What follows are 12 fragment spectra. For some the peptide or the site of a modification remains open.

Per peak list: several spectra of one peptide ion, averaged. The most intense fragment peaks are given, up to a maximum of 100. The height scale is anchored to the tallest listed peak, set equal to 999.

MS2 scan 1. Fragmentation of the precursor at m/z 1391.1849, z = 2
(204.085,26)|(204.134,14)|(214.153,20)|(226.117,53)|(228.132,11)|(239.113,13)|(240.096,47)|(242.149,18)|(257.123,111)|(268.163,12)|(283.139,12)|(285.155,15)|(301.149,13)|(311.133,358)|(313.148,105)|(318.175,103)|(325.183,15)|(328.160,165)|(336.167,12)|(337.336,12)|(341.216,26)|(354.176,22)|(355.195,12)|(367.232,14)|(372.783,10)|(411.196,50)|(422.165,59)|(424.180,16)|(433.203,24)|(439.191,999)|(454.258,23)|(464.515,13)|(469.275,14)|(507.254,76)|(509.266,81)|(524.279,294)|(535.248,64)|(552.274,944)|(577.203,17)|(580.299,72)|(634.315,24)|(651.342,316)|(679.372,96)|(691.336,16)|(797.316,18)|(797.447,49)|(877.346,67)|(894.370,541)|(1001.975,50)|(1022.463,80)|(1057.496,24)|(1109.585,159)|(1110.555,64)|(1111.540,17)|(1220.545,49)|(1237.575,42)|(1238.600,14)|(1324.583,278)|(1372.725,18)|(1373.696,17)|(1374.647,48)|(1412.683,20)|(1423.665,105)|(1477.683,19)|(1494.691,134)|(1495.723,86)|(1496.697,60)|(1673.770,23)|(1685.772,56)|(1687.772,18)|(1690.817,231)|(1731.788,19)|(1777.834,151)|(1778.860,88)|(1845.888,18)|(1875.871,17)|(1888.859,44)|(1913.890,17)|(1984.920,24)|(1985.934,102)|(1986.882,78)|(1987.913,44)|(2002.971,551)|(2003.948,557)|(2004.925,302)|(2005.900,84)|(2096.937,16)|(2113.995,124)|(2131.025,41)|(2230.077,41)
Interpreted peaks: 204.134 is y2 +GK, 318.175 is y3 +N, 433.203 is y4 +D, 797.316 is y7 +GC[+57.0215]F, 894.370 is y8 +P, 1022.463 is y9 +K, 1237.575 is y11 +QS, 1324.583 is y12 +S, 1423.665 is y13 +V, 1494.691 is y14 +A, 1690.817 is y16 +PV, 1777.834 is y17 +S, 2002.971 is y19 +PQ, 1001.975 is y19^2, 2131.025 is y20 +Q, 2230.077 is y21 +V, 311.133 is b3 +Q[-17.0265]AQ, 439.191 is b4 +Q, 552.274 is b5 +I, 651.342 is b6 +V, 301.149 is y3-NH3, 877.346 is y8-NH3, 1220.545 is y11-NH3, 1477.683 is y14-NH3, 1673.770 is y16-NH3, 1888.859 is y18-NH3, 1984.920 is y19-H2O, 1985.934 is y19-NH3, 2113.995 is y20-NH3, 1057.496 is y20-NH3^2, 422.165 is b4-NH3, 535.248 is b5-NH3, 634.315 is b6-NH3, 283.139 is a3, 411.196 is a4, 524.279 is a5, 214.153 is QI-CO internal, 226.117 is QP internal, 228.132 is VQ internal, 242.149 is QI internal, 257.123 is QQ internal, 268.163 is PVA internal, 313.148 is PQS internal, 325.183 is VQP internal, 328.160 is AQQ internal, 341.216 is QIV internal, 354.176 is QPQ internal, 355.195 is SPVA internal, 367.232 is PVAV internal, 454.258 is PVAVS internal, 469.275 is QQIV internal, 509.266 is PQSPV internal, 577.203 is PGC[+57.0215]FD internal, 580.299 is PQSPVA internal, 1778.860 is y17+i, 2003.948 is y19+i, 2004.925 is y19+2i, 2005.900 is y19+3i
Putative IDs:
1. Q[-17.0265]AQQIVQPQSPVAVSQSKPGC[+57.0215]FDNGK - 0.99
Explained intensity: 87%
Residues the ladder does not order: Q1-Q3, P8-Q9, P11-V12, Q16-S17, G20-F22, G25-K26

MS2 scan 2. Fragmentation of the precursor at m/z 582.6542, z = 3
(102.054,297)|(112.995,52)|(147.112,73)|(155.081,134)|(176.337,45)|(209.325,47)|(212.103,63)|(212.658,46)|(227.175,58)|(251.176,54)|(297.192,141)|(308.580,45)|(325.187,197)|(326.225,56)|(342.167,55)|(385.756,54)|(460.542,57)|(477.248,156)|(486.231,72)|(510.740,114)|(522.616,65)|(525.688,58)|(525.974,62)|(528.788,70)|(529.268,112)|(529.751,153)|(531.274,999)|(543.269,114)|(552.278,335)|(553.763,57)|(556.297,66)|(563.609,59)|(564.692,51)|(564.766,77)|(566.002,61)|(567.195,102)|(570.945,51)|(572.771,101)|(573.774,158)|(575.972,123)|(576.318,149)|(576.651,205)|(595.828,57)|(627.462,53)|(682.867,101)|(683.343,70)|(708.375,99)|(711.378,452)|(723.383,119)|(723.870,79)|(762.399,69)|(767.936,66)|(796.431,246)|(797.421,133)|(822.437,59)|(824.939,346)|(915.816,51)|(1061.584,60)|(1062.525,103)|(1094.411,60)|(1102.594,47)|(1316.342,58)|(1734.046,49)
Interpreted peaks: 147.112 is y1 +K, 711.378 is y11^2, 796.431 is y13^2 +LG, 824.939 is y14^2 +G, 155.081 is b2 +PG, 325.187 is b4 +LG, 556.297 is b10-H2O^2, 297.192 is a4, 576.651 is prec-H2O^3, 102.054 is E immonium
Putative IDs:
1. PGLGC[+57.0215]RELVFRNLSK - 0.85
Explained intensity: 29%
Residues the ladder does not order: L3-G4, C5-S14

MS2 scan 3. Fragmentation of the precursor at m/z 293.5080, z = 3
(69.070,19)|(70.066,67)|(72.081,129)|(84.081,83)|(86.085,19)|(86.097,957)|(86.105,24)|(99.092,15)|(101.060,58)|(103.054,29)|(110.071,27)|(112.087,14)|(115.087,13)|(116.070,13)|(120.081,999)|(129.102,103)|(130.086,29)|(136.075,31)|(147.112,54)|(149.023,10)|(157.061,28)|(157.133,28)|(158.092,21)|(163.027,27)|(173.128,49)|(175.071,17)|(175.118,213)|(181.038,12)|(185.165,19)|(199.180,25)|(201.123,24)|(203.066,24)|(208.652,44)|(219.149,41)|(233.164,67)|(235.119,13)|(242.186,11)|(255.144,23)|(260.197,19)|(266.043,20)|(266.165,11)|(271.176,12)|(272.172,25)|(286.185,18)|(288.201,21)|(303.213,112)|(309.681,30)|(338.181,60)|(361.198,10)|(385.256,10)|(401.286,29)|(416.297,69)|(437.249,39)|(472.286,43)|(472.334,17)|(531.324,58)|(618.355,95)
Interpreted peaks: 175.118 is y1 +R, 303.213 is y2 +K, 416.297 is y3 +L, 208.652 is y3^2, 531.324 is y4 +D, 266.165 is y4^2, 618.355 is y5 +S, 309.681 is y5^2, 158.092 is y1-NH3, 286.185 is y2-NH3, 233.164 is a2, 173.128 is LS-CO internal, 175.071 is SD-CO internal, 201.123 is LS internal, 203.066 is SD internal, 242.186 is LK internal, 84.081 is K-NH3 immonium, 86.097 is L/I immonium, 112.087 is R-NH3 immonium, 120.081 is F immonium
Putative IDs:
1. FLSDLKR - 0.99
Explained intensity: 71%
Residues the ladder does not order: F1-L2

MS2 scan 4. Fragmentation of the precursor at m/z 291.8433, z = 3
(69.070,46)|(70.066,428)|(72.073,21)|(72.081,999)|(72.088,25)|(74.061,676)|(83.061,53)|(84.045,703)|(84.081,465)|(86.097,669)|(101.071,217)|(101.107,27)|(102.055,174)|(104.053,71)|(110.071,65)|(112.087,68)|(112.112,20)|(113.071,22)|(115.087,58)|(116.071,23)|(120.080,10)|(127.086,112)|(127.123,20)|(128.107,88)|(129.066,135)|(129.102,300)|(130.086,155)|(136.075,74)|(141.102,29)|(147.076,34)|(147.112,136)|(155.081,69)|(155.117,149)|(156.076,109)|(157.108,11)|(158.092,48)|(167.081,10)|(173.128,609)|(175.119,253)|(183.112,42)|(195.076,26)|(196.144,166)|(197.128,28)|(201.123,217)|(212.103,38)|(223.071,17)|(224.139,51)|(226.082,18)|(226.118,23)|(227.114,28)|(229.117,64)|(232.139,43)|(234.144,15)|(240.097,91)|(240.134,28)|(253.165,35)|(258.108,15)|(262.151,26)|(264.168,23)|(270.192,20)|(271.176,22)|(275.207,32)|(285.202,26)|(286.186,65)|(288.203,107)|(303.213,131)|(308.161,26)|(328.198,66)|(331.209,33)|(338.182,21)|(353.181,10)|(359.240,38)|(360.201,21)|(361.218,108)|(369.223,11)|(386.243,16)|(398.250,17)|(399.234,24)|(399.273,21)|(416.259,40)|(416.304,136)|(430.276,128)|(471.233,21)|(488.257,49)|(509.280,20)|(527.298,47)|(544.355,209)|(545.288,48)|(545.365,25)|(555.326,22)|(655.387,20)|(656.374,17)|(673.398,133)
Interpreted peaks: 147.112 is y1 +K, 74.061 is y1^2, 303.213 is y2 +R, 544.355 is y4 +QI, 673.398 is y5 +E, 201.123 is b2 +TV, 129.102 is y1-H2O, 130.086 is y1-NH3, 285.202 is y2-H2O, 286.186 is y2-NH3, 399.273 is y3-NH3, 264.168 is y4-NH3^2, 655.387 is y5-H2O, 656.374 is y5-NH3, 328.198 is y5-H2O^2, 183.112 is b2-H2O, 173.128 is a2, 229.117 is VE internal, 240.097 is EQ-H2O internal, 258.108 is EQ internal, 270.192 is IR internal, 398.250 is QIR internal, 527.298 is EQIR internal, 72.081 is V immonium, 84.045 is E-H2O immonium, 84.081 is K-NH3 immonium, 86.097 is L/I immonium, 101.071 is Q immonium, 101.107 is K immonium, 102.055 is E immonium, 112.087 is R-NH3 immonium, 545.365 is y4+i
Putative IDs:
1. TVEQIRK - 0.50
2. TVEQLRK - 0.50

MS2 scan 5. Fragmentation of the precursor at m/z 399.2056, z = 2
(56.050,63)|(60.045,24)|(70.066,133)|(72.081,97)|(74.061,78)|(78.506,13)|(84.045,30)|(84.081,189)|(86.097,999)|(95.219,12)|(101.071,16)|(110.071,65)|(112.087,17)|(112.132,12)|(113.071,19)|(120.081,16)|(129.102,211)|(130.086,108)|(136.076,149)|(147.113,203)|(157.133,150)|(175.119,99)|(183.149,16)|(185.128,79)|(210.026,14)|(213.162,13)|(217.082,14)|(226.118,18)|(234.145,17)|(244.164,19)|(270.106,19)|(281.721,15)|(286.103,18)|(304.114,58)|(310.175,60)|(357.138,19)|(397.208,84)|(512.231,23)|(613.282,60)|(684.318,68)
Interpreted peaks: 147.113 is y1 +K, 234.145 is y2 +S, 397.208 is y3 +Y, 512.231 is y4 +D, 613.282 is y5 +T, 684.318 is y6 +A, 185.128 is b2 +IA, 129.102 is y1-H2O, 130.086 is y1-NH3, 157.133 is a2, 217.082 is TD internal, 60.045 is S immonium, 74.061 is T immonium, 84.081 is K-NH3 immonium, 86.097 is L/I immonium, 136.076 is Y immonium
Putative IDs:
1. IATDYSK - 0.99
Explained intensity: 74%
Residues the ladder does not order: none

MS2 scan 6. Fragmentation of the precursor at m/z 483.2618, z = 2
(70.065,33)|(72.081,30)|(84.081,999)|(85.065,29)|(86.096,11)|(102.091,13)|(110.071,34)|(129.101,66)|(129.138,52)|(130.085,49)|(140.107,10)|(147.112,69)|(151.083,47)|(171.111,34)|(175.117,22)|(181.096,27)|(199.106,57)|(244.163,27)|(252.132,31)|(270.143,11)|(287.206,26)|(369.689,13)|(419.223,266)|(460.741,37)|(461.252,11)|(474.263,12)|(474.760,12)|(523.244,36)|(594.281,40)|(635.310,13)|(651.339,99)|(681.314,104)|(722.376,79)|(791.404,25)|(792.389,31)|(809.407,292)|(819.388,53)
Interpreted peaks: 147.112 is y1 +K, 523.244 is y4 +FND, 651.339 is y5 +K, 722.376 is y6 +A, 809.407 is y7 +S, 129.101 is y1-H2O, 130.085 is y1-NH3, 791.404 is y7-H2O, 461.252 is AKFN internal, 84.081 is K-NH3 immonium
Putative IDs:
1. RSAKFNDK - 0.99
Explained intensity: 62%
Residues the ladder does not order: F5-D7

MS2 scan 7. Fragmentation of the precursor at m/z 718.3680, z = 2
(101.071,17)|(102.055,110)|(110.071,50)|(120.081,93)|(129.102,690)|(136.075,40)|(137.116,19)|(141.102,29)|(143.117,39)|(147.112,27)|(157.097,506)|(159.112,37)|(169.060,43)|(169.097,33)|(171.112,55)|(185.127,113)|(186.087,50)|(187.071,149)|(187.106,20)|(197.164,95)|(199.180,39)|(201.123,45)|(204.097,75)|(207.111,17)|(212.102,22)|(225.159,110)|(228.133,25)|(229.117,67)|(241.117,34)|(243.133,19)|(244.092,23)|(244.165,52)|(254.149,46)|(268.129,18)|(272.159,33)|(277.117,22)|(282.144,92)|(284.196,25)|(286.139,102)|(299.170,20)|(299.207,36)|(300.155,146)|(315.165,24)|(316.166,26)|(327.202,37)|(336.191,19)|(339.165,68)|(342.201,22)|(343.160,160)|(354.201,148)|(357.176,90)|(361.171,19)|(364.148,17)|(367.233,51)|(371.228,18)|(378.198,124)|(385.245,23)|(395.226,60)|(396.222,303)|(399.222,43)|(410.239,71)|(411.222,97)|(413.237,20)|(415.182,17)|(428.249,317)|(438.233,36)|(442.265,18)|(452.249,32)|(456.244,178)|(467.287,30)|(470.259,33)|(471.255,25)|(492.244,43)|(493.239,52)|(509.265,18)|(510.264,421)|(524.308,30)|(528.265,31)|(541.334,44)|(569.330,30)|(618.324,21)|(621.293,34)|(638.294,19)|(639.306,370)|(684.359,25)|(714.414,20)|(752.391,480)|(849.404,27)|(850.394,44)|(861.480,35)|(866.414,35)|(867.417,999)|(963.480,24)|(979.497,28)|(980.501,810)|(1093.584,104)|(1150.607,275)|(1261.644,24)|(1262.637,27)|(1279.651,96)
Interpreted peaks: 510.264 is y4, 752.391 is y6 +QN, 867.417 is y7 +D, 980.501 is y8 +L, 1093.584 is y9 +L, 1279.651 is y11 +DA, 157.097 is b2 +GV, 343.160 is b4 +DA, 456.244 is b5 +L, 569.330 is b6 +L, 684.359 is b7 +D, 1261.644 is b12, 493.239 is y4-NH3, 849.404 is y7-H2O, 850.394 is y7-NH3, 963.480 is y8-NH3, 1262.637 is y11-NH3, 438.233 is b5-H2O, 129.102 is a2, 315.165 is a4, 428.249 is a5, 541.334 is a6, 185.127 is AL internal, 187.071 is DA internal, 201.123 is LD-CO internal, 229.117 is LD internal, 244.092 is DQ internal, 286.139 is VDA internal, 300.155 is DAL internal, 342.201 is LLD internal, 357.176 is LDQ internal, 399.222 is VDAL internal, 413.237 is DALL internal, 470.259 is LLDQ internal, 101.071 is Q immonium, 110.071 is H immonium
Putative IDs:
1. GVDALLDQNTHPR - 0.98
Explained intensity: 63%
Residues the ladder does not order: G1-V2, D3-A4, Q8-N9, T10-P12

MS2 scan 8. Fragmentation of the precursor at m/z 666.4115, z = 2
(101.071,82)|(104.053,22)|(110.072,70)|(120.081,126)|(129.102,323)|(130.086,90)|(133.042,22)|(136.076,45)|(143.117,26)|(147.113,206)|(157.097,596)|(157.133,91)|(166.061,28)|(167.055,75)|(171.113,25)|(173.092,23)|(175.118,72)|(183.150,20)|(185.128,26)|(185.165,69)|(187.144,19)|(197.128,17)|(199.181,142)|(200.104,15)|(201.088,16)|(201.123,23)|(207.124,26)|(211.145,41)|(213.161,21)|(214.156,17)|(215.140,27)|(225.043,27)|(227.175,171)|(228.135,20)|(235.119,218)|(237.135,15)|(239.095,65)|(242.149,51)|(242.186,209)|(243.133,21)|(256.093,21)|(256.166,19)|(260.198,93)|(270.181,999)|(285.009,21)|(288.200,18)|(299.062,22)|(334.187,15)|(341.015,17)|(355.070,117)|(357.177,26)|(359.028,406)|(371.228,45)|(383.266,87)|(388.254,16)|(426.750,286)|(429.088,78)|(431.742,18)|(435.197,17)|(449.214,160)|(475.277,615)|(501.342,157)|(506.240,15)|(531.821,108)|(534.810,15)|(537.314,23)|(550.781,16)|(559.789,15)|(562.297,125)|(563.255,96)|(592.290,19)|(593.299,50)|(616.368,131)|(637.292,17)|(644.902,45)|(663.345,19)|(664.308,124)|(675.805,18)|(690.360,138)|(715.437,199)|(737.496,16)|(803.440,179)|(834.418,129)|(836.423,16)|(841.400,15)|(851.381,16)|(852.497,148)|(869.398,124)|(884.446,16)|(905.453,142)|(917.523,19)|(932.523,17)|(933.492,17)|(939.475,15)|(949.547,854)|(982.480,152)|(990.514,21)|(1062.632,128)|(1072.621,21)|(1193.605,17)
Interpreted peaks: 147.113 is y1 +K, 715.437 is y6, 852.497 is y7 +H, 426.750 is y7^2, 949.547 is y8 +P, 475.277 is y8^2, 1062.632 is y9 +L, 531.821 is y9^2, 129.102 is y1-H2O, 130.086 is y1-NH3, 932.523 is y8-NH3, 357.177 is QVE internal, 101.071 is Q immonium, 110.072 is H immonium
Putative IDs:
1. RLLPHQVELVK - 0.75
2. RLLPHQVEVLK - 0.20

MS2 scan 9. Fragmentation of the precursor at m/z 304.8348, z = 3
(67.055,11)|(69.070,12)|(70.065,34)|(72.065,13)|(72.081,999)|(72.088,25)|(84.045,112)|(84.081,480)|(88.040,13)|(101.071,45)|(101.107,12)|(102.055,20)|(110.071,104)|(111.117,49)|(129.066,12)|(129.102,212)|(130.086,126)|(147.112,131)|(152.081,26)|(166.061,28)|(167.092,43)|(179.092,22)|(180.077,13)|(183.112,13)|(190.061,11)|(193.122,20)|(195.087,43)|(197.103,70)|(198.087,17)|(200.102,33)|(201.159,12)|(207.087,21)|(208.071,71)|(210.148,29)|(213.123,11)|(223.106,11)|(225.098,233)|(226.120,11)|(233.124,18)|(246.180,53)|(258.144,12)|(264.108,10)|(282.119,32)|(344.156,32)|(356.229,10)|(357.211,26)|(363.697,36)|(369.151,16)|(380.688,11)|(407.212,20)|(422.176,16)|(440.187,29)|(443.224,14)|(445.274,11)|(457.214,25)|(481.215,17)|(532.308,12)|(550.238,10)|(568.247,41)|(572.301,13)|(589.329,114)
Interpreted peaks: 147.112 is y1 +K, 246.180 is y2 +V, 445.274 is y4 +AQ, 532.308 is y5 +S, 589.329 is y6 +G, 363.697 is y7^2 +H, 407.212 is y8^2 +S, 129.102 is y1-H2O, 130.086 is y1-NH3, 356.229 is y3-H2O, 357.211 is y3-NH3, 258.144 is y5-NH3^2, 572.301 is y6-NH3, 167.092 is HG-CO internal, 195.087 is HG internal, 197.103 is SH-CO internal, 200.102 is AQ internal, 207.087 is SH-H2O internal, 225.098 is SH internal, 264.108 is SHG-H2O internal, 282.119 is SHG internal, 344.156 is GSAQ internal, 369.151 is SHGS internal, 72.081 is V immonium, 84.045 is Q-NH3 immonium, 84.081 is K-NH3 immonium, 101.071 is Q immonium, 101.107 is K immonium, 110.071 is H immonium
Putative IDs:
1. VSHGSAQVK - 0.99
Explained intensity: 82%
Residues the ladder does not order: A6-Q7

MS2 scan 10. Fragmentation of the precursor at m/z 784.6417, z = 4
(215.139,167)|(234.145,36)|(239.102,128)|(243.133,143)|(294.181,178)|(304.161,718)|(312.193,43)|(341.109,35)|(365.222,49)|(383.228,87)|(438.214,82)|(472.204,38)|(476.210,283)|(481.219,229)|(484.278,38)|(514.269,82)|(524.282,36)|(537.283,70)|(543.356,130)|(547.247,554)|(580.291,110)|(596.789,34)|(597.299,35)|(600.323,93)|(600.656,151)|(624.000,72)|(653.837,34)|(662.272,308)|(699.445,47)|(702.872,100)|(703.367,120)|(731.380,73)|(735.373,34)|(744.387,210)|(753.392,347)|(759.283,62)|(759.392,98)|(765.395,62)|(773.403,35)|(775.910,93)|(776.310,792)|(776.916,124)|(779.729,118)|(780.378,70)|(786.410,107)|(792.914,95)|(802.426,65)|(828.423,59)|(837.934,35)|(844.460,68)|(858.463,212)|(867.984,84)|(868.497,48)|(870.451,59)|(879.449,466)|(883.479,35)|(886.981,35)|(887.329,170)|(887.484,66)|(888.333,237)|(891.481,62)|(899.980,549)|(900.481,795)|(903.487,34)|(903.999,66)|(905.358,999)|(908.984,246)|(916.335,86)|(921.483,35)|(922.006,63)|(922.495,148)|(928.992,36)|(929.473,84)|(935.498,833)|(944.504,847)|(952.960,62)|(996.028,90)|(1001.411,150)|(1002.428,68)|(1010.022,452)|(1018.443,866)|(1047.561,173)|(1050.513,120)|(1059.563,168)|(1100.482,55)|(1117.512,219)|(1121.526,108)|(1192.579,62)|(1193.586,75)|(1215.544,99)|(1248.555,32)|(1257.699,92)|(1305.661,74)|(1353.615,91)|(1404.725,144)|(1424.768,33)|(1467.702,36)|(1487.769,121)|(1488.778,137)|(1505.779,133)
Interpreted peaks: 304.161 is y2 +ER, 476.210 is y4 +GD, 547.247 is y5 +A, 662.272 is y6 +D, 776.310 is y7 +N, 905.358 is y8 +E, 1018.443 is y9 +I, 1117.512 is y10 +V, 1248.555 is y11 +M, 215.139 is b2 +TI, 1192.579 is b10, 596.789 is b10^2, 1305.661 is b11 +I, 1404.725 is b12 +V, 702.872 is b12^2, 1505.779 is b13 +T, 753.392 is b13^2, 858.463 is b15^2 +PL, 908.984 is b16^2 +T, 944.504 is b17^2 +A, 1010.022 is b18^2 +M, 1059.563 is b19^2 +V, 759.283 is y7-NH3, 888.333 is y8-NH3, 1001.411 is y9-NH3, 1100.482 is y10-NH3, 786.410 is b7-NH3, 1487.769 is b13-H2O, 792.914 is b14-H2O^2, 899.980 is b16-H2O^2, 935.498 is b17-H2O^2, 780.378 is prec-NH3^4, 243.133 is IE internal, 294.181 is TPL-H2O internal, 312.193 is TPL internal, 383.228 is PLTA internal, 472.204 is IEND internal, 514.269 is PLTAM internal, 597.299 is b10^2+i, 703.367 is b12^2+i, 900.481 is b16-H2O^2+i, 1002.428 is y9-NH3+i, 1193.586 is b10+i, 1488.778 is b13-H2O+i
Putative IDs:
1. TILQM[+15.9949]SLDHHIVTPLTAMVIENDAGDER - 0.99
Explained intensity: 71%
Residues the ladder does not order: T1-I2, L3-H10, P14-L15, G25-D26, E27-R28

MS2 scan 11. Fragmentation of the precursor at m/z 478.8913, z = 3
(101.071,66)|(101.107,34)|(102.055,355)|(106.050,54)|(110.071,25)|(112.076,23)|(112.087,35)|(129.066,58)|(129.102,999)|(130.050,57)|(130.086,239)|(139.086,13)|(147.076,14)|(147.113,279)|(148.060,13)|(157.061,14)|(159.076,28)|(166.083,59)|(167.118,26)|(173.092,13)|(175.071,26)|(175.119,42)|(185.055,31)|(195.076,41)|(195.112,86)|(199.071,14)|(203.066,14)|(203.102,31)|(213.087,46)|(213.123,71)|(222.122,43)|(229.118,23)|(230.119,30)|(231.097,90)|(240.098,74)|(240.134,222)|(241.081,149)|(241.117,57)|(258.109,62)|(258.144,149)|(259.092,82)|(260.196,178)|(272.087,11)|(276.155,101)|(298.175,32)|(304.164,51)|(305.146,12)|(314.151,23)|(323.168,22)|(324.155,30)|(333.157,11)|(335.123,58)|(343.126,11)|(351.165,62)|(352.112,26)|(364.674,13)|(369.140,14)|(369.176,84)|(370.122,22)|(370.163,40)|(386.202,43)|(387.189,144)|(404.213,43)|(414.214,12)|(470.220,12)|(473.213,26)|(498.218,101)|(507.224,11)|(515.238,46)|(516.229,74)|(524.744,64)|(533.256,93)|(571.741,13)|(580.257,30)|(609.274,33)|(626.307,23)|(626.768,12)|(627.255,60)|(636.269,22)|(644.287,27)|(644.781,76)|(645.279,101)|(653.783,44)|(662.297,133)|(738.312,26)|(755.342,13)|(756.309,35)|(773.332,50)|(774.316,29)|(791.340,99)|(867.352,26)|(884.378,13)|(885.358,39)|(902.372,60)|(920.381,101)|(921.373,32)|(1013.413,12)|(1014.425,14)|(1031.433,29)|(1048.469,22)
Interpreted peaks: 147.113 is y1 +K, 276.155 is y2 +E, 404.213 is y3 +Q, 533.256 is y4 +E, 662.297 is y5 +E, 791.340 is y6 +E, 920.381 is y7 +E, 1048.469 is y8 +K, 524.744 is y8^2, 653.783 is y10^2 +EE, 258.144 is b2 +KE, 387.189 is b3 +E, 516.229 is b8^2, 580.257 is b9^2 +Q, 644.781 is b10^2 +E, 129.102 is y1-H2O, 130.086 is y1-NH3, 386.202 is y3-H2O, 515.238 is y4-H2O, 644.287 is y5-H2O, 773.332 is y6-H2O, 774.316 is y6-NH3, 902.372 is y7-H2O, 240.134 is b2-H2O, 241.117 is b2-NH3, 369.176 is b3-H2O, 370.163 is b3-NH3, 626.307 is b5-H2O, 314.151 is b5-NH3^2, 1014.425 is b8-NH3, 507.224 is b8-H2O^2, 571.741 is b9-NH3^2, 636.269 is b10-NH3^2, 101.107 is a1, 473.213 is prec-NH3^3, 231.097 is EE-CO internal, 240.098 is EQ-H2O internal, 241.081 is EE-H2O internal, 258.109 is EQ internal, 259.092 is EE internal, 101.071 is Q immonium, 102.055 is E immonium, 645.279 is b10^2+i, 921.373 is y7+i
Putative IDs:
1. KEEKEEEEQEK - 0.99
Explained intensity: 70%
Residues the ladder does not order: none

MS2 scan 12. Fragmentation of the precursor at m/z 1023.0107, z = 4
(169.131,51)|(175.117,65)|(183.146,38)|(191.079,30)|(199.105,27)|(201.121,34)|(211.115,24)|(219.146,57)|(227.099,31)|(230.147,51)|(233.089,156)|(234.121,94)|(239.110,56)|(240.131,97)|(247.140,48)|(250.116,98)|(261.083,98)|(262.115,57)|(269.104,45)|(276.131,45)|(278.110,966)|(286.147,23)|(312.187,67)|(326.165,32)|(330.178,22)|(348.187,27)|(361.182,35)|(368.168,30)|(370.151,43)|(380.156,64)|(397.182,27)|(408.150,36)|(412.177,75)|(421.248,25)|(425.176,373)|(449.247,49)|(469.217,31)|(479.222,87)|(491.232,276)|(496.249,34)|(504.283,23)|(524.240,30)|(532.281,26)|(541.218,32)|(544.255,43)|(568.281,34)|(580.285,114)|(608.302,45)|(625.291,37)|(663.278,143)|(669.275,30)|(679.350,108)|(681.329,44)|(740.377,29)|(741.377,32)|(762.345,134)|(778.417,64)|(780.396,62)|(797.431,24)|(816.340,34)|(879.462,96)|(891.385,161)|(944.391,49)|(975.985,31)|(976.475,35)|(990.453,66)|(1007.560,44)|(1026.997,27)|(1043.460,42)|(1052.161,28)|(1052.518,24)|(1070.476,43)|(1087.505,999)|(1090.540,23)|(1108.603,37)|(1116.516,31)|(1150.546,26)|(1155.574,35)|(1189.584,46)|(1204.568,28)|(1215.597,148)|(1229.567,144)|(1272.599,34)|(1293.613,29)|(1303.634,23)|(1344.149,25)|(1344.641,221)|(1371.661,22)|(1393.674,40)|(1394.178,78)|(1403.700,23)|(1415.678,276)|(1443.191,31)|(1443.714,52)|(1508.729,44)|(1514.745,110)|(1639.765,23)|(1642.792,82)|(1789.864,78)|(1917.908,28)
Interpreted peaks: 175.117 is y1 +R, 491.232 is y4 +GMQ, 663.278 is y6 +GD, 762.345 is y7 +V, 891.385 is y8 +E, 990.453 is y9 +V, 1087.505 is y10 +P, 544.255 is y10^2, 1215.597 is y11 +K, 608.302 is y11^2, 1344.641 is y12 +E, 1415.678 is y13 +A, 1514.745 is y14 +V, 1642.792 is y15 +Q, 1789.864 is y16 +F, 1917.908 is y17 +Q, 1116.516 is y20^2 +GQE, 1229.567 is y22^2 +PE, 1293.613 is y23^2 +K, 1344.149 is y24^2 +T, 1393.674 is y25^2 +V, 1443.191 is y26^2 +V, 1508.729 is y27^2 +M, 1155.574 is y31^3, 278.110 is b2 +YN, 425.176 is b3 +F, 524.240 is b4 +V, 625.291 is b5 +T, 1204.568 is b10, 1303.634 is b11 +V, 1150.546 is b20^2, 286.147 is y2-NH3, 1070.476 is y10-NH3, 261.083 is b2-NH3, 408.150 is b3-NH3, 250.116 is a2, 397.182 is a3, 496.249 is a4, 199.105 is TP internal, 201.121 is VT internal, 211.115 is TH-CO internal, 219.146 is FV-CO internal, 227.099 is PE internal, 230.147 is TK internal, 234.121 is NF-CO internal, 239.110 is TH internal, 247.140 is FV internal, 262.115 is NF internal, 269.104 is HM internal, 276.131 is QF internal, 312.187 is TPL internal, 326.165 is PVE internal, 330.178 is MVV internal, 348.187 is FVT internal, 361.182 is NFV internal, 368.168 is HMV internal, 370.151 is THM internal, 412.177 is PEGQ internal, 449.247 is PLTH internal, 469.217 is THMV internal, 541.218 is PEGQE internal, 580.285 is PLTHM internal, 669.275 is PEGQEQ internal, 679.350 is PLTHMV internal, 1394.178 is y25^2+i, 1443.714 is y26^2+i
Putative IDs:
1. YNFVTPLTHMVVTKPEGQEQFQVAEKPVEVGDGMQR - 0.99
Explained intensity: 81%
Residues the ladder does not order: Y1-N2, P6-H9, P15-E16, G17-E19, G31-D32, G33-Q35

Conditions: The specimen is from Mus musculus. Tandem mass spectra were obtained by HCD.